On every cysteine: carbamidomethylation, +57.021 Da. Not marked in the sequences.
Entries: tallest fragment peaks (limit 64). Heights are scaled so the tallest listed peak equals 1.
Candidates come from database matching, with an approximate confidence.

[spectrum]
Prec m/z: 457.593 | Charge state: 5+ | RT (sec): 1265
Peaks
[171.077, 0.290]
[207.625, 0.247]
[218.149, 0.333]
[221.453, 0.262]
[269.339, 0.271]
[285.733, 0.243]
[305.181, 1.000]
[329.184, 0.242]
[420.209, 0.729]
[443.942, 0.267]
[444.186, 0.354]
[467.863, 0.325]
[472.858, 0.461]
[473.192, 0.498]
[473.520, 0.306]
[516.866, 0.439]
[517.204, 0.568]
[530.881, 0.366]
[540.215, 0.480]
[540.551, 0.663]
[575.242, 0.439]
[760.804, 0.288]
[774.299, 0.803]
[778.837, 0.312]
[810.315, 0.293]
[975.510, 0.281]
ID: DMHACHEHRPEM[+15.9949]AM[+15.9949]VDSAK
Estimated probability: 50%
Runners-up: DM[+15.9949]HACHEHRPEMAM[+15.9949]VDSAK (40%)
Source protein: Isocitrate dehydrogenase [NADP] (icdA, Q1LGX5) | Species: Cupriavidus metallidurans
Matched peaks under the best match: y2 218.149, y3 305.181, y4 420.209, b12²⁺ 774.299, b13³⁺ 540.215, b13³⁺+i 540.551

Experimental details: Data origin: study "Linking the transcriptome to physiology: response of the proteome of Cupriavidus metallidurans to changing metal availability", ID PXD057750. Taxon: Cupriavidus metallidurans CH34. Digestion was done with trypsin. These are HCD spectra acquired on Orbitrap Exploris 480.